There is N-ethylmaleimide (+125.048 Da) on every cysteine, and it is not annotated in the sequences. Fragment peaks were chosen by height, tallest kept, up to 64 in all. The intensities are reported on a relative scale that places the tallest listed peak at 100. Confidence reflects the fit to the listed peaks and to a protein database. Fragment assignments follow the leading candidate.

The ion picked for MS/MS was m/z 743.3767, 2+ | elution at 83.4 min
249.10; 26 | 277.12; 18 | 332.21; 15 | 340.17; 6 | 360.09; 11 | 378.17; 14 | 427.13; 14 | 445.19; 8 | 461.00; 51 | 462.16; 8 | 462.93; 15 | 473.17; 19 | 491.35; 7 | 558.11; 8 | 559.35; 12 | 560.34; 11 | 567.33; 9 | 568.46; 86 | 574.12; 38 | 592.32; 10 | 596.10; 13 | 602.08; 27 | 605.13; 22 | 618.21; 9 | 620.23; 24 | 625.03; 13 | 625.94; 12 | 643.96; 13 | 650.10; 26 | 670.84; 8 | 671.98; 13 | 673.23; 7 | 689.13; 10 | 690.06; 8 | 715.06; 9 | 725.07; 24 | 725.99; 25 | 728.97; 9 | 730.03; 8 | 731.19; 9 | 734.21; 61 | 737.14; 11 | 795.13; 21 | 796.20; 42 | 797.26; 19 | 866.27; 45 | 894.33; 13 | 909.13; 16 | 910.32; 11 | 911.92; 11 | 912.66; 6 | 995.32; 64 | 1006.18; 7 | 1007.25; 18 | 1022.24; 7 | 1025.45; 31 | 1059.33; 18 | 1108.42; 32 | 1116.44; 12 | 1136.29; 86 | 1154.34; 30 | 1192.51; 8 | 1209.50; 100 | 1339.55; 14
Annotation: 332.21 [y3 +NAK], 461.00 [y4 +E], 574.12 [y5 +I], 737.14 [y6 +Y], 866.27 [y7 +E], 995.32 [y8 +E], 1108.42 [y9 +L], 1209.50 [y10 +T], 605.13 [y10^2+], 277.12 [b2 +YL], 378.17 [b3 +T], 491.35 [b4 +L], 620.23 [b5 +E], 1025.45 [b8 +EYI], 1154.34 [b9 +E], 1339.55 [b11 +NA], 1192.51 [y10-17], 360.09 [b3-18], 473.17 [b4-18], 731.19 [b6-18], 894.33 [b7-18], 249.10 [a2], 734.21 [p-18^2+], 462.16 [y4 M+1]
Best candidate: YLTLEEYIENAK (0.99)
PTMs: none | Elemental formula: C68H104N14O23 | Calculated mass: 1484.7399 Da | Intensity explained: 49% | Bond coverage: 9 of 11 | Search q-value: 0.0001 | Order not shown by the fragments: Y1-L2, N10-A11

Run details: Enzyme used for proteolysis: trypsin. These are CID spectra acquired on Orbitrap Fusion Lumos. Fragment tolerance: 0.5 m/z.